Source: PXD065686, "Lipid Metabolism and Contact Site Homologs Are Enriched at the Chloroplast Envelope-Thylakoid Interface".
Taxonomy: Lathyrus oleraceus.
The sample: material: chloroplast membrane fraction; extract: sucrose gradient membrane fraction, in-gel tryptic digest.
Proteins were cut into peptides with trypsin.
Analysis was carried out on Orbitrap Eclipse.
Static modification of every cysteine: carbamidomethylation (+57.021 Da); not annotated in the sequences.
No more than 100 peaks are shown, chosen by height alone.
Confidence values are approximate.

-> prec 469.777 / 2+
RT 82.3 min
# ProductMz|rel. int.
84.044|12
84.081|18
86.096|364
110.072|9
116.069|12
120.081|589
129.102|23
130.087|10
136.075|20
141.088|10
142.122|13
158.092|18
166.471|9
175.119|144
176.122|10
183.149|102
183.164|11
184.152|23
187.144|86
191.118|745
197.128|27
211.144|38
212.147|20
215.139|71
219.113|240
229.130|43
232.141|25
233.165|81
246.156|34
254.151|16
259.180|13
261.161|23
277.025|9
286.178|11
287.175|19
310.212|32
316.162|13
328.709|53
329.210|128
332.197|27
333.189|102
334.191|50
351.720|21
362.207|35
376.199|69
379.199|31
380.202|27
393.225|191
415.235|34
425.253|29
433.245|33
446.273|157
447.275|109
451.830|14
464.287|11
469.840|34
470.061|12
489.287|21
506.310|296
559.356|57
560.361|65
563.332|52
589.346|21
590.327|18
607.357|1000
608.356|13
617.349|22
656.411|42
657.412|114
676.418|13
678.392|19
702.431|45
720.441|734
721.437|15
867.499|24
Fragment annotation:
- y1 +R, 175.119
- y2 +A, 246.156
- y3 +F, 393.225
- y4 +L, 506.310
- y5 +T, 607.357
- y6 +I, 720.441
- b2 +AF, 219.113
- b3 +I, 332.197
- b4 +T, 433.245
- y1-NH3, 158.092
- y2-NH3, 229.130
- y3-NH3, 376.199
- y4-NH3, 489.287
- y5-H2O, 589.346
- y5-NH3, 590.327
- y6-H2O, 702.431
- y6-H2O^2, 351.720
- y7-H2O^2, 425.253
- b4-H2O, 415.235
- a2, 191.118
- int(IT-CO), 187.144
- int(IT-H2O), 197.128
- int(IT), 215.139
- int(FI-CO), 233.165
- int(FI), 261.161
- int(FIT), 362.207
- imm. L/I, 86.096
- imm. F, 120.081
- y1 iso1, 176.122
- y5 iso1, 608.356
Top hit: AFITLFAR, almost certain
Elemental formula: C46H71N11O10
Calculated monoisotopic mass: 937.5385 Da
Share of listed intensity explained: 76%
Backbone bonds with an ion: 6 of 7
From protein: Beta-carotene isomerase D27-like C-terminal domain-containing protein (KIW84_053164, A0A9D4WPP9)
Order taken from the database: A1-F2